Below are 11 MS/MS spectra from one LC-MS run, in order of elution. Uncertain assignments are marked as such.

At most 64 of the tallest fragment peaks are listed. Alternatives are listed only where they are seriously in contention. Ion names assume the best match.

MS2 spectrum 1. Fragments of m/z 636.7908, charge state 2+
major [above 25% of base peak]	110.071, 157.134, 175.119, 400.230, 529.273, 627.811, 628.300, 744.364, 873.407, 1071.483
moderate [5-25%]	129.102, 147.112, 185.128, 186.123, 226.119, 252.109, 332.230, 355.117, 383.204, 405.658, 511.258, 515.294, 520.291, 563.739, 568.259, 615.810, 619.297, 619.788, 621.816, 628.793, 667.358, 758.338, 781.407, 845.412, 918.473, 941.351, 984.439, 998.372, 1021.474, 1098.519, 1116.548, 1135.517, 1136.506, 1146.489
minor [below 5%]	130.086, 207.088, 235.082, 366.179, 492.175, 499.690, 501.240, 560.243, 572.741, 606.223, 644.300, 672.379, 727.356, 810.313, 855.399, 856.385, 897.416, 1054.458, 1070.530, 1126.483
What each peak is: 147.112 y(1) | 332.230 y(3) | 520.291 y(5) | 667.358 y(6) | 781.407 y(7) | 918.473 y(8) | 1021.474 y(9) | 1135.517 y(10) | 568.259 y(10)++ | 252.109 b(2) | 355.117 b(3) | 492.175 b(4) | 606.223 b(5) | 810.313 b(7) | 405.658 b(7)++ | 941.351 b(8) | 998.372 b(9) | 499.690 b(9)++ | 1126.483 b(10) | 563.739 b(10)++ | 129.102 y(1)-H2O | 130.086 y(1)-NH3 | 235.082 b(2)-NH3 | 110.071 immonium H
Best candidate: HNCHNFGMGKK
How sure: firm, 99%
Further peaks fit a co-eluting peptide: ALSSRNDEPQR (2+), giving 175.119 y(1) | 185.128 b(2) | 400.230 y(3) | 515.294 b(5) | 529.273 y(4) | 644.300 y(5) | 744.364 b(7) | 873.407 b(8) | 1098.519 b(10)

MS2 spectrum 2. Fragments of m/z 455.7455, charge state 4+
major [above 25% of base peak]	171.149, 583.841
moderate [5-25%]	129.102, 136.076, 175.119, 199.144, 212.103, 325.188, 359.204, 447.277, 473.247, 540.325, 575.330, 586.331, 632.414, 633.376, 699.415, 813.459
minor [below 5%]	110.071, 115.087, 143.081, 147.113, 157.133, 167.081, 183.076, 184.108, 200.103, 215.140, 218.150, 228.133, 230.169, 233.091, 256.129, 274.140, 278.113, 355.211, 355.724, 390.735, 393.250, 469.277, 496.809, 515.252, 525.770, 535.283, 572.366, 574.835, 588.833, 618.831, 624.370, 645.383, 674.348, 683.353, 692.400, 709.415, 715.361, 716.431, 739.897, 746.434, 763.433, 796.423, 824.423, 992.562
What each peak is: 147.113 y(1) | 218.150 y(2) | 230.169 y(4)++ | 716.431 y(7) | 618.831 y(11)++ | 683.353 y(12)++ | 739.897 y(13)++ | 200.103 b(2) | 129.102 y(1)-H2O | 674.348 y(12)-H2O++ | 183.076 b(2)-NH3 | 136.076 immonium Y
Best candidate: AQAALEDYNKAADLKAK
How sure: good, 90%

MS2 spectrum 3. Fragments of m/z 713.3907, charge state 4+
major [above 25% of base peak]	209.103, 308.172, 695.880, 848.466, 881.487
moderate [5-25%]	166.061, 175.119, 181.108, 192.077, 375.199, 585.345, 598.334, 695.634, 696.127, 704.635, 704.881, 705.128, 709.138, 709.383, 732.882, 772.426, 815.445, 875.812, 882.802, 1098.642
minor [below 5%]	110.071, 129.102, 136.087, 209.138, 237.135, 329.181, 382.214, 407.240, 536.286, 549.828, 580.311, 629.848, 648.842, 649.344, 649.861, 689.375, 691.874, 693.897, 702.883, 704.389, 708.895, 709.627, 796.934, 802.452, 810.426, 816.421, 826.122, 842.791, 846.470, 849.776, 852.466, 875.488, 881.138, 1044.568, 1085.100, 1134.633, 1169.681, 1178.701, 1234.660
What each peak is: 175.119 y(1) | 375.199 y(3) | 598.334 y(10)++ | 732.882 y(13)++ | 796.934 y(14)++ | 846.470 y(15)++ | 1044.568 y(19)++ | 772.426 y(21)+++ | 815.445 y(22)+++ | 848.466 y(23)+++ | 881.487 y(24)+++ | 695.634 y(25)++++ | 209.103 b(2) | 308.172 b(3) | 407.240 b(4) | 536.286 b(5) | 382.214 b(7)++ | 580.311 b(11)++ | 629.848 b(12)++ | 693.897 b(13)++ | 826.122 b(23)+++ | 181.108 a(2) | 708.895 parent-H2O++++ | 709.138 parent-NH3++++ | 209.138 internal HV-CO | 237.135 internal HV | 110.071 immonium H | 695.880 y(25)++++ isotope | 696.127 y(25)++++ 2nd isotope | 709.383 parent-NH3++++ isotope
Best candidate: AHVVEARPGLEVKPGDRVHLSIDAER
How sure: good, 90%
Further peaks fit a co-eluting peptide: KEAPAKLSLWQR (2+), giving 329.181 b(3) | 689.375 y(5) | 1098.642 y(9) | 1169.681 y(10)

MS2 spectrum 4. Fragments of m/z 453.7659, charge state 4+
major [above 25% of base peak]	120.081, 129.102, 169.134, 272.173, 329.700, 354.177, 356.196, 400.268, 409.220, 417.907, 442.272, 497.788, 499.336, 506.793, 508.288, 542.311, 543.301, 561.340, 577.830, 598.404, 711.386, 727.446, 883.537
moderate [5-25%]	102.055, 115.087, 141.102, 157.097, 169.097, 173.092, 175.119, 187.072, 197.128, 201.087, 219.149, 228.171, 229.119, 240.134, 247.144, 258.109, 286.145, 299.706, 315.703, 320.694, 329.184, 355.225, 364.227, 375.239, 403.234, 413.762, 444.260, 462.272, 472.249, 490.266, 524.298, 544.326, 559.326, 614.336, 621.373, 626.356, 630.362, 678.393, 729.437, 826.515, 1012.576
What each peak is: 175.119 y(1) | 272.173 y(2) | 400.268 y(3) | 499.336 y(4) | 598.404 y(5) | 299.706 y(5)++ | 727.446 y(6) | 364.227 y(6)++ | 826.515 y(7) | 413.762 y(7)++ | 883.537 y(8) | 442.272 y(8)++ | 1012.576 y(9) | 506.793 y(9)++ | 542.311 y(10)++ | 577.830 y(11)++ | 626.356 y(12)++ | 417.907 y(12)+++ | 228.171 b(2) | 375.239 b(3) | 561.340 b(5) | 329.700 b(6)++ | 729.437 b(7) | 543.301 b(11)++ | 355.225 y(6)-H2O++ | 497.788 y(9)-H2O++ | 320.694 b(6)-H2O++ | 129.102 internal GV-CO | 141.102 internal PA-CO | 157.097 internal GV | 169.097 internal PA | 173.092 internal AE-CO | 187.072 internal EG | 201.087 internal AE | 219.149 internal FV-CO | 229.119 internal VE | 240.134 internal PAA | 247.144 internal FV | 258.109 internal AEG | 462.272 internal KFVS | 102.055 immonium E | 120.081 immonium F
Best candidate: VKFVSPAAEGVEVVKPR
How sure: firm, 98%

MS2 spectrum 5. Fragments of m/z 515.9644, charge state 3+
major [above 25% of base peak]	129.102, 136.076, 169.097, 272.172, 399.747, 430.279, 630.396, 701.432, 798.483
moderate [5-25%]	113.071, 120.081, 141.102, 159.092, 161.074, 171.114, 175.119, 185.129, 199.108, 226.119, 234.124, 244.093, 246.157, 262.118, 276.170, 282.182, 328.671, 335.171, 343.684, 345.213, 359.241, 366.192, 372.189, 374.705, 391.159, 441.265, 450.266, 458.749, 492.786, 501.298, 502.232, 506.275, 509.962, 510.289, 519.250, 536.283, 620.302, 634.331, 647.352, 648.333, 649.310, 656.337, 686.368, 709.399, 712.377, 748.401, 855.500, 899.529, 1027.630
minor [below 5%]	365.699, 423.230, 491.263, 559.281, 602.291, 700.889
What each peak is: 175.119 y(1) | 246.157 y(2) | 359.241 y(3) | 430.279 y(4) | 630.396 y(6) | 701.432 y(7) | 798.483 y(8) | 399.747 y(8)++ | 899.529 y(9) | 450.266 y(9)++ | 1027.630 y(10) | 709.399 y(13)++ | 372.189 b(3) | 647.352 b(5) | 748.401 b(6) | 374.705 b(6)++ | 423.230 b(7)++ | 458.749 b(8)++ | 441.265 y(9)-H2O++ | 700.889 y(13)-NH3++ | 226.119 b(2)-NH3 | 113.071 b(2)-H2O++ | 502.232 b(4)-NH3 | 365.699 b(6)-H2O++ | 366.192 b(6)-NH3++ | 509.962 parent-H2O+++ | 510.289 parent-NH3+++ | 141.102 internal PA-CO | 169.097 internal PA | 171.114 internal TP-CO | 185.129 internal AL | 199.108 internal TP | 244.093 internal NE | 276.170 internal FK | 282.182 internal PAL | 391.159 internal NEF | 120.081 immonium F
Best candidate: KNEFKTPALSALAR
How sure: firm, 99%

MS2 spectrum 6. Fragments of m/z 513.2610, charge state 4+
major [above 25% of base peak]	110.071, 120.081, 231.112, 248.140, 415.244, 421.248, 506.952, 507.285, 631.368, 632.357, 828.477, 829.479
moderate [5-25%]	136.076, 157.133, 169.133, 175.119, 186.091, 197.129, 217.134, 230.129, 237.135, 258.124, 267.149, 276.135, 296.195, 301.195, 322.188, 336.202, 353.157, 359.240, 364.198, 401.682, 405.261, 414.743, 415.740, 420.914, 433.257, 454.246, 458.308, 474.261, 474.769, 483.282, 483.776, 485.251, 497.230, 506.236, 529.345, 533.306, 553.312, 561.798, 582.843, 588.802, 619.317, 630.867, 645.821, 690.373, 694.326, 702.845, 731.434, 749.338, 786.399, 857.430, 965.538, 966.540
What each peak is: 561.798 y(9)++ | 786.399 y(14)++ | 702.845 b(13)++ | 157.133 a(2) | 110.071 immonium H | 120.081 immonium F
Best candidate: AIFFGFSGTPIHEENQKK
How sure: tentative, 45%
Also possible: something unlisted [tentative, 55%]
Further peaks fit a co-eluting peptide: QFPVVHPVCAVALR (3+), giving 175.119 y(1) | 276.135 b(2) | 359.240 y(3) | 458.308 y(4) | 529.345 y(5) | 632.357 y(6) | 828.477 y(8) | 965.538 y(9)

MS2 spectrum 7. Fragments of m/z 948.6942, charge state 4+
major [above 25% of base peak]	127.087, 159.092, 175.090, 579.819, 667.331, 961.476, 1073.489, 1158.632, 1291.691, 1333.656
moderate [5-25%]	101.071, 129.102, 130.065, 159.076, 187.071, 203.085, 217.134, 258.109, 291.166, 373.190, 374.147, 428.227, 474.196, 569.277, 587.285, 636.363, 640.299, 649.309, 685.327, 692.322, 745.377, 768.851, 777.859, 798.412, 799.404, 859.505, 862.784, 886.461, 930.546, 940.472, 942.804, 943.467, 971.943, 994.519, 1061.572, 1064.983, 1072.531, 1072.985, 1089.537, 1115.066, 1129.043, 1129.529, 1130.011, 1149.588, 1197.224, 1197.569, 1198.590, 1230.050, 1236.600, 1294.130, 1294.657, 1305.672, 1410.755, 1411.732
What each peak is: 291.166 y(3) | 428.227 y(4) | 685.327 y(6) | 798.412 y(7) | 961.476 y(8) | 1089.537 y(9) | 1236.600 y(10) | 1333.656 y(11) | 667.331 y(11)++ | 1197.224 y(31)+++ | 203.085 b(2) | 1072.985 b(20)++ | 1230.050 b(22)++ | 129.102 y(1)-H2O | 175.090 a(2) | 373.190 internal QPF | 101.071 immonium Q | 159.092 immonium W | 1073.489 b(20)++ isotope
Best candidate: AMGTTNVDSSRFKDSMSITDWQPFQYLEQHGSK
How sure: good, 90%
Further peaks fit a co-eluting peptide: GEAPLFNSHMLDASTLPMAENLKLSR (3+), giving 187.071 b(2) | 258.109 b(3) | 859.505 y(7) | 1061.572 y(9) | 1158.632 y(10) | 1197.569 b(11)

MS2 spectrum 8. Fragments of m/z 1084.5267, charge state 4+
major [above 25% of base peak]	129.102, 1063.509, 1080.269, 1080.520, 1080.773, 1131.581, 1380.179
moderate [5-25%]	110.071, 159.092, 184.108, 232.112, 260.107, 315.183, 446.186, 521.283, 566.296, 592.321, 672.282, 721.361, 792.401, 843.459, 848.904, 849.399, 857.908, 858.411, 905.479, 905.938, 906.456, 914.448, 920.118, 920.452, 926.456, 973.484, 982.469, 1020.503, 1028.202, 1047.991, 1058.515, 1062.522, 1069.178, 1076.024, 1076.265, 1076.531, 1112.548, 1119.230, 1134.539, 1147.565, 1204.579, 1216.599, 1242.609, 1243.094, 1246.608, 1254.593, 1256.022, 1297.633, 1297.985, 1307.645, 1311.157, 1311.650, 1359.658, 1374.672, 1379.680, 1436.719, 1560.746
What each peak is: 521.283 y(4) | 592.321 y(5) | 721.361 y(6) | 792.401 y(7) | 905.479 y(8) | 1131.581 y(10) | 566.296 y(10)++ | 1246.608 y(11) | 1374.672 y(12) | 1560.746 y(13) | 926.456 y(15)++ | 1254.593 y(21)++ | 1379.680 y(23)++ | 920.118 y(23)+++ | 260.107 b(2) | 446.186 b(3) | 857.908 b(14)++ | 914.448 b(15)++ | 672.282 b(5)-NH3 | 848.904 b(14)-H2O++ | 849.399 b(14)-NH3++ | 905.938 b(15)-NH3++ | 1112.548 b(19)-H2O++ | 1297.633 b(22)-H2O++ | 232.112 a(2) | 1080.269 parent-NH3++++ | 315.183 internal WK | 110.071 immonium H | 159.092 immonium W | 858.411 b(14)++ isotope | 920.452 y(23)+++ isotope | 1080.520 parent-NH3++++ isotope | 1080.773 parent-NH3++++ 2nd isotope | 1380.179 y(23)++ isotope
Best candidate: QMWKDYEGICPIIHITNAQNQKYWQDPELAEAFQAR
How sure: good, 90%

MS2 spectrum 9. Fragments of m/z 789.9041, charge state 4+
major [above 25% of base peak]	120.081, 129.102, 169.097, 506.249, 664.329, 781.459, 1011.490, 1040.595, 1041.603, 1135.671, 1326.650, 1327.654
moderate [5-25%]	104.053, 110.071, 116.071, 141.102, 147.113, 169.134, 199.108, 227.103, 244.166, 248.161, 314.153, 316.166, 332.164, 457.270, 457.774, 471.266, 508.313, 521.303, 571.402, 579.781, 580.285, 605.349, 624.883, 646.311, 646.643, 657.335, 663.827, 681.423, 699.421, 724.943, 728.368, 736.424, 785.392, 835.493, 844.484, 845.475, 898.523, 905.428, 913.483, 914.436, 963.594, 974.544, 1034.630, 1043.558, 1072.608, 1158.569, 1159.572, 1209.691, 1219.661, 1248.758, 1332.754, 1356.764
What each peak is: 147.113 y(1) | 244.166 y(2) | 974.544 y(8) | 1327.654 y(23)++ | 905.428 b(8) | 646.311 b(17)+++ | 728.368 b(19)+++ | 129.102 y(1)-H2O | 785.392 parent-H2O++++ | 110.071 immonium H | 120.081 immonium F | 646.643 b(17)+++ isotope
Best candidate: KNIFDTDAFAKYAADHQFVLLELDFPK
How sure: tentative, 50%
Also possible: something unlisted [tentative, 50%]
Further peaks fit a co-eluting peptide: MSLLTAKVLDFLTK (2+), giving 248.161 y(2) | 332.164 b(3) | 508.313 y(4) | 736.424 y(6) | 835.493 y(7) | 963.594 y(8) | 1034.630 y(9) | 1072.608 b(10) | 1135.671 y(10) | 1248.758 y(11) | 1332.754 b(12)

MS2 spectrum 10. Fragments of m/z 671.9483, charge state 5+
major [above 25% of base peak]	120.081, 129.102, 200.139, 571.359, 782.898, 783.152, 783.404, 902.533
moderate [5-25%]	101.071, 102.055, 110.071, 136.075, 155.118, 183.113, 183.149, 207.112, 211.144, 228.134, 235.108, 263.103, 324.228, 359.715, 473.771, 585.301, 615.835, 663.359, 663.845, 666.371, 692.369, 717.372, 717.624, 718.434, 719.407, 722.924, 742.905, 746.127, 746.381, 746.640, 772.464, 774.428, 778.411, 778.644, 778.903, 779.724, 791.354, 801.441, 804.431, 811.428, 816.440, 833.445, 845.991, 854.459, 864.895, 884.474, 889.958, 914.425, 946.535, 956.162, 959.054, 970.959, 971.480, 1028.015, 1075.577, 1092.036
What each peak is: 571.359 y(6) | 359.715 y(7)++ | 833.445 y(8) | 946.535 y(9) | 473.771 y(9)++ | 1075.577 y(10) | 811.428 y(22)+++ | 956.162 y(26)+++ | 228.134 b(2) | 129.102 y(1)-H2O | 200.139 a(2) | 101.071 immonium Q | 102.055 immonium E | 110.071 immonium H | 120.081 immonium F | 136.075 immonium Y
Best candidate: NIFDTDAFAKYAADHQFVLLELDFPKAAGK
How sure: good, 90%

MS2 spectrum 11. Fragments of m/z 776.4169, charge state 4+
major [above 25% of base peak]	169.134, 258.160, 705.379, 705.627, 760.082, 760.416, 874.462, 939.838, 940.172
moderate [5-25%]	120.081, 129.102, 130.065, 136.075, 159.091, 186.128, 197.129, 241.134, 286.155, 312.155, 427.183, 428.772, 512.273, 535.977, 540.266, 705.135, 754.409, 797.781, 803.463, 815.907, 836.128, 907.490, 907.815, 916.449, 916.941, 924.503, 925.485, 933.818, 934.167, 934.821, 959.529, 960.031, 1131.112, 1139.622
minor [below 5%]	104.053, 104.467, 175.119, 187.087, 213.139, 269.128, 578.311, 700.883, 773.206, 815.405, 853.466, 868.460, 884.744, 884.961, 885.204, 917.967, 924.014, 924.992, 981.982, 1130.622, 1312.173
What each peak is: 175.119 y(1) | 428.772 y(7)++ | 803.463 y(13)++ | 535.977 y(13)+++ | 1139.622 y(19)++ | 760.082 y(19)+++ | 797.781 y(20)+++ | 836.128 y(21)+++ | 874.462 y(22)+++ | 907.490 y(23)+++ | 939.838 y(24)+++ | 286.155 b(2) | 1130.622 y(19)-H2O++ | 1131.112 y(19)-NH3++ | 258.160 a(2) | 312.155 internal PVD | 427.183 internal PVDD | 540.266 internal PVDDL | 120.081 immonium F | 159.091 immonium W | 760.416 y(19)+++ isotope | 940.172 y(24)+++ isotope
Best candidate: WVPVDDLPELAFDHRDIIDLALERVR
How sure: good, 90%

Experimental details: The origin of the sample is Akkermansia muciniphila ATCC BAA-835. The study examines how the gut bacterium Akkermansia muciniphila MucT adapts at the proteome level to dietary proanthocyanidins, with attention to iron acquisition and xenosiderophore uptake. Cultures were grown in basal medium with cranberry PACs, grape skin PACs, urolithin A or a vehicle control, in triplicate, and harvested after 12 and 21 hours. Experimental condition: strain: MucT (ATCC BAA-835); material: cells; medium: basal medium; treatment: vehicle control; time: 21 h. Proteolysis was carried out with trypsin. Instrument and fragmentation method: Orbitrap Exploris 480, HCD.